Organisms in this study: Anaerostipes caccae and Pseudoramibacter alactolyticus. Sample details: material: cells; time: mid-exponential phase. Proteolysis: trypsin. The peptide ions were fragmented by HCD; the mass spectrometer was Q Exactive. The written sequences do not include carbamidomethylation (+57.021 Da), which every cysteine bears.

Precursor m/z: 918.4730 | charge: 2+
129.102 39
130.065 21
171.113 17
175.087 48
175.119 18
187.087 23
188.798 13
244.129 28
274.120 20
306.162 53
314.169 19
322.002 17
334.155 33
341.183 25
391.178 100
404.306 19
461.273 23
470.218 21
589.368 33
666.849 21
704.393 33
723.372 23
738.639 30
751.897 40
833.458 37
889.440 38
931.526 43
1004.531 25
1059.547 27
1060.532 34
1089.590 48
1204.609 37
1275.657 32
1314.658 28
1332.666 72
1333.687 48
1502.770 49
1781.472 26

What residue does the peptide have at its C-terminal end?
Lysine, symbol K.

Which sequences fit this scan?
FWGLGADGTVGAN(deam)KNSIK
Assignment confidence: 98%

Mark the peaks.
y1-18 129.102, int GL 171.113, int N(deam)K 244.129, a2 306.162, b2 334.155, b3 391.178, y4 461.273, y5 589.368, y14^2 666.849, y6 704.393, y15^2 723.372, y16^2 751.897, y9 931.526, y11 1089.590, y12 1204.609, y13 1275.657, y14-18 1314.658, y14 1332.666, y16 1502.770